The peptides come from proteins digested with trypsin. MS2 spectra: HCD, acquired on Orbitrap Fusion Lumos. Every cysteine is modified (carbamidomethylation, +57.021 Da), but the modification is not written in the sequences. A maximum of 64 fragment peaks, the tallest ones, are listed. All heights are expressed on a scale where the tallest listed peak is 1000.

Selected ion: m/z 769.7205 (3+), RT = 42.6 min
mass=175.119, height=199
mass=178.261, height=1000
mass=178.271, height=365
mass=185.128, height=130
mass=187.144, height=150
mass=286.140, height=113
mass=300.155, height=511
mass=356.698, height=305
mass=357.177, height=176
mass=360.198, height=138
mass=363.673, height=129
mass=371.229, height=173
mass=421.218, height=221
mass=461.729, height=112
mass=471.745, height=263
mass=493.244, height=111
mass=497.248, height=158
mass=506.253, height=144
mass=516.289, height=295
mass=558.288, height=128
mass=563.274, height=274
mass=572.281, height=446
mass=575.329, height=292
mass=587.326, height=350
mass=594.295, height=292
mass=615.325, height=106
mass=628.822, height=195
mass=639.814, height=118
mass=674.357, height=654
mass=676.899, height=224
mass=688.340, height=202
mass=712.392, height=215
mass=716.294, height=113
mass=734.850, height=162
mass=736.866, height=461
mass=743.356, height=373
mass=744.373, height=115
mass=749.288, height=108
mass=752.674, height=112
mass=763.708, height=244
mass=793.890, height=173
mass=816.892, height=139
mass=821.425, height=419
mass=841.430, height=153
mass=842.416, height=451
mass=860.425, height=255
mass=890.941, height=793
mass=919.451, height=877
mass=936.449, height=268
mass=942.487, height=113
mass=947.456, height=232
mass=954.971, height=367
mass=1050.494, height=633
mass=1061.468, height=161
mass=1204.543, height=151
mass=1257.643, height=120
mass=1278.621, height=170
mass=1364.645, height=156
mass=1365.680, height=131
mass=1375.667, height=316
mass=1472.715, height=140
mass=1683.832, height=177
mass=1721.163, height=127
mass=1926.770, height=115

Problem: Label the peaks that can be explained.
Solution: 175.119 is y(1) | 185.128 is b(2) | 286.140 is int ADV | 300.155 is b(3) | 357.177 is int ADVA | 639.814 is y(12)++ | 688.340 is y(13)++ | 736.866 is y(14)++ | 793.890 is y(16)++ | 842.416 is y(17)++ | 860.425 is y(8) | 890.941 is y(18)++ | 919.451 is y(19)++ | 947.456 is y(9) | 954.971 is y(20)++ | 1278.621 is y(12) | 1375.667 is y(13) | 1472.715 is y(14) | 1683.832 is y(17)

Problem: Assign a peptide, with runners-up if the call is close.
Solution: LADVAGPPGGPPPPHSPYSGPPSR
Match probability: 99%
Alternative assignments: none